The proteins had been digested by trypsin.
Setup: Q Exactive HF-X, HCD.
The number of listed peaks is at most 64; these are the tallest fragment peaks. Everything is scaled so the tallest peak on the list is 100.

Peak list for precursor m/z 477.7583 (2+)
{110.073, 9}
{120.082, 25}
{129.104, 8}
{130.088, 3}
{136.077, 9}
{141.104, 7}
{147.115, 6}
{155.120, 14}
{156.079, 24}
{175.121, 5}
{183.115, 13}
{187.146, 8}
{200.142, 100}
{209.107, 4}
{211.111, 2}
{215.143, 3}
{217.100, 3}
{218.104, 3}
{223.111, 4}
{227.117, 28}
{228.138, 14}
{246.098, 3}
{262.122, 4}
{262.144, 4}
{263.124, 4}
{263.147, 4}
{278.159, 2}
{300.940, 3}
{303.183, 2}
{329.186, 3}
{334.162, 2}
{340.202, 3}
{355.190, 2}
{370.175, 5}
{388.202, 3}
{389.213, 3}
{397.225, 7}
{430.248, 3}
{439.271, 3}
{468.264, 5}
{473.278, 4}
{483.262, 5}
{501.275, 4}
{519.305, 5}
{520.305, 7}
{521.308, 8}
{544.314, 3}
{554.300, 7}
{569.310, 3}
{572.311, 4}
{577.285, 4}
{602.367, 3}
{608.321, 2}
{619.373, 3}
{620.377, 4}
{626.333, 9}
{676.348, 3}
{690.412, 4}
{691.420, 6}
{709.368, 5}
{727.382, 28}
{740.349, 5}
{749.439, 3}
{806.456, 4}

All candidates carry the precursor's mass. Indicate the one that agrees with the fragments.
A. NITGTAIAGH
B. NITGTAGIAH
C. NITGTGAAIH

Option: B; peptide: NITGTAGIAH. Tally of matched b and y ions: 8 for A, 10 for B and 8 for C.

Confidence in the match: 0.99
Annotation:
156.079  y1
227.117  y2
340.202  y3
397.225  y4
468.264  y5
569.310  y6
626.333  y7
727.382  y8
228.138  b2
329.186  b3
209.107  y2-H2O
608.321  y7-H2O
709.368  y8-H2O
355.190  y8-H2O²⁺
211.111  b2-NH3
200.142  a2
187.146  IT-CO internal
215.143  IT internal
110.073  immonium H